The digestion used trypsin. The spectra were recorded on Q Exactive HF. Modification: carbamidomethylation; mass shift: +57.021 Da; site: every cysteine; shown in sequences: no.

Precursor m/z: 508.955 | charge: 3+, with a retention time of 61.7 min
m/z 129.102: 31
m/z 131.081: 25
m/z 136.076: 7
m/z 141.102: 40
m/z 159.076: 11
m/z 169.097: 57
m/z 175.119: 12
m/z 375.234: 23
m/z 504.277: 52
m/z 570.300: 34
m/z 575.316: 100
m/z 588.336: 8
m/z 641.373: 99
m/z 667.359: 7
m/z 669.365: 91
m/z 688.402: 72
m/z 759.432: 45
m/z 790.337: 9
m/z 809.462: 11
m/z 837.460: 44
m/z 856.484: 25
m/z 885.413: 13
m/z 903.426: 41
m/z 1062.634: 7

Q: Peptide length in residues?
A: A total of 15 residues.

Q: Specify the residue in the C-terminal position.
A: Arginine, symbol R.

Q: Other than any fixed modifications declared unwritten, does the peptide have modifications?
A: No.

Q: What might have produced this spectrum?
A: {"ALRDGGVPALAEVTR": "99%"}

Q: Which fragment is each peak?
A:
| m/z | ion |
|---|---|
| 175.119 | y1 |
| 375.234 | y3 |
| 504.277 | y4 |
| 575.316 | y5 |
| 688.402 | y6 |
| 759.432 | y7 |
| 856.484 | y8 |
| 570.300 | b6 |
| 669.365 | b7 |
| 837.460 | b9 |
| 667.359 | b14-NH3^2 |
| 641.373 | a7 |
| 809.462 | a9 |
| 141.102 | internal PA-CO |
| 169.097 | internal PA |